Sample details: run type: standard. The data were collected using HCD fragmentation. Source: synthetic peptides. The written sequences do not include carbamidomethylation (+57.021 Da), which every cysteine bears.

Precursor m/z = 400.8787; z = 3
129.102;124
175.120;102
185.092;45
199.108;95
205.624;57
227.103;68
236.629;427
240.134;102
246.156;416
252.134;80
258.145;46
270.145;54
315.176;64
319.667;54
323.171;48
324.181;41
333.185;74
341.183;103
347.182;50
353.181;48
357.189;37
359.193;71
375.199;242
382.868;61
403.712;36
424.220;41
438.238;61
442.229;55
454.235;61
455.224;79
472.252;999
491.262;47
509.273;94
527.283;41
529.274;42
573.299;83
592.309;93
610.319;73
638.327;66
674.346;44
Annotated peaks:
ion	m/z
y1 +R	175.12
y2 +A	246.16
y3 +E	375.20
y4 +P	472.25
y4^2+	236.63
y5 +T	573.30
y6 +T	674.35
b2 +EK	258.15
b3 +T	359.19
b5 +PA	527.28
y3-H2O	357.19
y4-NH3	455.22
b2-H2O	240.13
b3-H2O	341.18
b4-H2O	438.24
b5-H2O	509.27
b6-H2O	610.32
internal-TP	199.11
internal-PE	227.10
internal-TPA-H2O	252.13
internal-TPA	270.15
ID: EKTPATTPEAR
Chance of being right: 99%
Theoretical neutral mass: 1199.6146 Da; Share of listed intensity explained: 75%; Order not shown by the fragments: E1-K2, P4-A5